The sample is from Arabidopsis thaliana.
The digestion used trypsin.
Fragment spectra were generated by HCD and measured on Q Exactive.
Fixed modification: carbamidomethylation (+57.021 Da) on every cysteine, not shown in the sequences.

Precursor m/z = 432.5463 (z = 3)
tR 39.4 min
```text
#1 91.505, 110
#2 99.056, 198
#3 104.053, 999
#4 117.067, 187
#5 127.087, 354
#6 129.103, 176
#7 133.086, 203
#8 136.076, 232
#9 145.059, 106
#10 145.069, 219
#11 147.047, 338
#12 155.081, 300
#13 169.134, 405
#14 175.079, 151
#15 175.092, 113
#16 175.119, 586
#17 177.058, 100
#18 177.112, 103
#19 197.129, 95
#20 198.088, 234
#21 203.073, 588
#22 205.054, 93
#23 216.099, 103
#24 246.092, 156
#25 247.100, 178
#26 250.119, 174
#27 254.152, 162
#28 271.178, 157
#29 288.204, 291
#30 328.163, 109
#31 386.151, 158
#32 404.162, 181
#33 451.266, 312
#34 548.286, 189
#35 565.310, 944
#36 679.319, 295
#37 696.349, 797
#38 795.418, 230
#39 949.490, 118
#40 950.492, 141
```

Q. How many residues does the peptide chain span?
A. Residue count: 12.

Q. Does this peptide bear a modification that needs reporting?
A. No reportable modification.

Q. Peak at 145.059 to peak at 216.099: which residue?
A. The spacing of 71.040 matches alanine (A), whose residue mass is 71.037.

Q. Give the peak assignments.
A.
175.119,y1
288.204,y2
451.266,y3
565.310,y4
696.349,y5
795.418,y6
949.490,y8
145.059,b2
216.099,b3
404.162,b5
271.178,y2-17
548.286,y4-17
679.319,y5-17
198.088,b3-18
386.151,b5-18
117.067,a2
127.087,internal-GP-28
155.081,internal-GP
169.134,internal-PV-28
197.129,internal-PV
246.092,internal-MN
254.152,internal-GPV
104.053,imm M
136.076,imm Y
950.492,y8 13C

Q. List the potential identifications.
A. GSAMGPVMNYLR (99%)

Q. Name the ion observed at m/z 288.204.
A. The signal at m/z 288.204 is annotated y2: the last 2 residues (LR), charge 1+.

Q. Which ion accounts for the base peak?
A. Peak m/z 104.053 -> imm M: the immonium ion of methionine.

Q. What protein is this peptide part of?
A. Coilin (COIL, Q8RWK8), residues 592 to 603.